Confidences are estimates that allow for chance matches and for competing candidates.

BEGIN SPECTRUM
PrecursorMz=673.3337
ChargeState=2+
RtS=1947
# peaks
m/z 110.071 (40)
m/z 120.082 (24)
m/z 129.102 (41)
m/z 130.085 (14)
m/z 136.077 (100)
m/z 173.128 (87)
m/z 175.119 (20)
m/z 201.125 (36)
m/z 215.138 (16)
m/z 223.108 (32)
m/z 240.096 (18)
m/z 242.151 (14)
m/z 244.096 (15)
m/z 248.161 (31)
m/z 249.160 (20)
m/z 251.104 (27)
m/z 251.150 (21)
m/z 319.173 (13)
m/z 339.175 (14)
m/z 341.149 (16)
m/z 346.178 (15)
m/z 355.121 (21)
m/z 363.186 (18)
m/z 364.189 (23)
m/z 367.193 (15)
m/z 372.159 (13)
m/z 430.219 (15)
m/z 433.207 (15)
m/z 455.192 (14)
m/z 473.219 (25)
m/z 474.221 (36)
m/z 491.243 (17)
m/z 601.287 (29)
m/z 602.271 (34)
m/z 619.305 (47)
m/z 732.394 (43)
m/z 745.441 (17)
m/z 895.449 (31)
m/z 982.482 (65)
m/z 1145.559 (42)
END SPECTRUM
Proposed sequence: SLYSYIQQDTK
Est. probability: 99%
Runners-up: none found
Molecular formula: C60H92N14O21
Precursor mass error: -2.4 ppm
Intensity explained: 70%
Bonds covered: 8 of 10
Source protein: Annexin (ICE2, A0A5F9DEV8)
Taxon: Oryctolagus cuniculus
Measured neutral mass: 1344.653 Da
Order not shown by the fragments: S1-L2, T10-K11
Peak assignments: 129.102 -> y1-H2O, 130.085 -> y1-NH3, 136.077 -> Y immonium, 173.128 -> a2, 201.125 -> b2, 223.108 -> int. YS-CO, 242.151 -> int. IQ, 248.161 -> y2, 251.104 -> int. YS, 346.178 -> b3-H2O, 363.186 -> y3, 364.189 -> b3, 433.207 -> b4-H2O, 474.221 -> y4-NH3, 491.243 -> y4, 601.287 -> y5-H2O, 602.271 -> y5-NH3, 619.305 -> y5, 732.394 -> y6, 895.449 -> y7, 982.482 -> y8, 1145.559 -> y9

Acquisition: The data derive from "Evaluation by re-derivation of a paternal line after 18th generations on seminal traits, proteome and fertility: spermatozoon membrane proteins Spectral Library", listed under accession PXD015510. Organism of origin: Oryctolagus cuniculus cuniculus. Recorded for this sample: strain: paternal line R; material: spermatozoa. Protease used: trypsin. For these measurements the instrument was TripleTOF 5600.